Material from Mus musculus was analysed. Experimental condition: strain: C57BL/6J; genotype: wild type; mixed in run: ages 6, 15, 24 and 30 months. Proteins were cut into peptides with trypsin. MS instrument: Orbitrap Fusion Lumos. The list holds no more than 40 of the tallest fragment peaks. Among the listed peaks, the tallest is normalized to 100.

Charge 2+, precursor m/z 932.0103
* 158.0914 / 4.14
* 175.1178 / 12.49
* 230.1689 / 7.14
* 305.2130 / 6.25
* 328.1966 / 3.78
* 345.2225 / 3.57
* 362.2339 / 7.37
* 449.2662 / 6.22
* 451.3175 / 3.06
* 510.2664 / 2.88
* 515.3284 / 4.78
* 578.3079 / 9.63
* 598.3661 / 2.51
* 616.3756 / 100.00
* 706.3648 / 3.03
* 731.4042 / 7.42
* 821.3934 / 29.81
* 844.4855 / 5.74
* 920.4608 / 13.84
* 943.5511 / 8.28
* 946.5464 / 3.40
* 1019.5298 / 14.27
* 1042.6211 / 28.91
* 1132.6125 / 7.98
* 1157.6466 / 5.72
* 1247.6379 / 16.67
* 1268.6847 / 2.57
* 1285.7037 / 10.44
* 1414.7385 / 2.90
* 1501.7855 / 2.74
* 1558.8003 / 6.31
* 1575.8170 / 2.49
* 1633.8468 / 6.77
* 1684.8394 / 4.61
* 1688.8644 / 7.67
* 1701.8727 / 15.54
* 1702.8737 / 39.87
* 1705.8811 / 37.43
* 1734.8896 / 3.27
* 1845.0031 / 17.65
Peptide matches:
1. (+304.21)-GSEQDVVIDTGLGLR - near certain, 99%
Mods: a TMTpro tag on the N-terminus
Calculated monoisotopic mass: 1862.0070 Da
Precursor error: -0.5 ppm
Backbone bonds with an ion: 13 of 14
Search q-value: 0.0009
Species: Mus musculus
Order not shown by the fragments: G11-L12
Ion assignments: 158.0914 is y1-NH3, 175.1178 is y1, 305.2130 is whole tag, 328.1966 is y3-NH3, 345.2225 is y3, 362.2339 is b1, 449.2662 is b2, 515.3284 is y5, 578.3079 is b3, 598.3661 is y6-H2O, 616.3756 is y6, 706.3648 is b4, 731.4042 is y7, 821.3934 is b5, 844.4855 is y8, 920.4608 is b6, 943.5511 is y9, 1019.5298 is b7, 1042.6211 is y10, 1132.6125 is b8, 1157.6466 is y11, 1247.6379 is b9, 1268.6847 is y12-NH3, 1285.7037 is y12, 1414.7385 is y13, 1501.7855 is y14, 1575.8170 is b13